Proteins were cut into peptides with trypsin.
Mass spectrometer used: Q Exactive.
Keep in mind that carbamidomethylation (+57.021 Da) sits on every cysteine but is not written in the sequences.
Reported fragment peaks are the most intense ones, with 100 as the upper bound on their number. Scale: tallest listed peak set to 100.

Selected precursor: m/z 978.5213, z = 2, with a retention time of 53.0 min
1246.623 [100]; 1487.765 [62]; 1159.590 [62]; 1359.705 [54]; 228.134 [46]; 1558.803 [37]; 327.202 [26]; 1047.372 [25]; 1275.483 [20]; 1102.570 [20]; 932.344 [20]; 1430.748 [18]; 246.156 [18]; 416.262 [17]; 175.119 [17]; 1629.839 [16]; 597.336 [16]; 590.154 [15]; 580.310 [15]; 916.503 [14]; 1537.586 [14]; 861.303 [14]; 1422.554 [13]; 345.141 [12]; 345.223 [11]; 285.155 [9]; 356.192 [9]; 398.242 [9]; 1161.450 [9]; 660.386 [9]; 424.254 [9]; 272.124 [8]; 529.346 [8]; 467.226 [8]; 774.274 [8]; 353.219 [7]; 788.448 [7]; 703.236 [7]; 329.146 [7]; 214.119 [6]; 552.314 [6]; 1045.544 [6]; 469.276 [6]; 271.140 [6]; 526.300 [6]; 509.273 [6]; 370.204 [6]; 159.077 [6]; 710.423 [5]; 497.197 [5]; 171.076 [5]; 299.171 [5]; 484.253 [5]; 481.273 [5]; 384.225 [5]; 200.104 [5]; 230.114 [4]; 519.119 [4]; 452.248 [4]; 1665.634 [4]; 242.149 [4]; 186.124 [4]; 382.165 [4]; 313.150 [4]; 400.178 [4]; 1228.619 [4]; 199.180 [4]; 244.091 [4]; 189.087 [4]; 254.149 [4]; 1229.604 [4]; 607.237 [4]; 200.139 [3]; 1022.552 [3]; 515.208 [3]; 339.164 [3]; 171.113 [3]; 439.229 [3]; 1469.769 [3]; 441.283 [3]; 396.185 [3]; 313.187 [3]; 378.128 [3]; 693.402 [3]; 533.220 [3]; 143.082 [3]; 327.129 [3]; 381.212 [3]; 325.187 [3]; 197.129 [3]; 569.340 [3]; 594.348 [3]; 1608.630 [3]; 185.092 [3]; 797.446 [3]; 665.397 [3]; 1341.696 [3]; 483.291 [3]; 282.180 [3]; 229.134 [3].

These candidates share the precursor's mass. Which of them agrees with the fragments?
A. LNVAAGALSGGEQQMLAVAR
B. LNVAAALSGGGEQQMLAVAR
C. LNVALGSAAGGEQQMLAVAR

A fits best.

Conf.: very strong, 99%
Fragment annotation: 1246.62: y12 | 1487.77: y15 | 1159.59: y11 | 1359.71: y13 | 228.13: b2 | 1558.80: y16 | 327.20: b3 | 1102.57: y10 | 1430.75: y14 | 246.16: y2 | 416.26: y4 | 175.12: y1 | 1629.84: y17 | 597.34: b7 | 916.50: y8 | 345.22: y3 | 285.16: NVA internal | 356.19: NVAA internal | 398.24: b4 | 660.39: y6 | 529.35: y5 | 788.45: y7 | 214.12: NV internal | 1045.54: y9 | 469.28: b5 | 271.14: AAGA internal | 526.30: b6 | 509.27: b6-NH3 | 710.42: b8 | 299.17: VAAG internal | 200.10: AAG internal | 452.25: b5-NH3 | 242.15: VAA internal | 186.12: NV-CO internal | 1228.62: y12-H2O | 244.09: GGE internal | 1229.60: y12-NH3 | 200.14: a2 | 171.11: VA internal | 441.28: a5 | 313.19: AGAL internal | 143.08: AA internal | 381.21: b4-NH3 | 569.34: a7 | 797.45: b9 | 1341.70: y13-H2O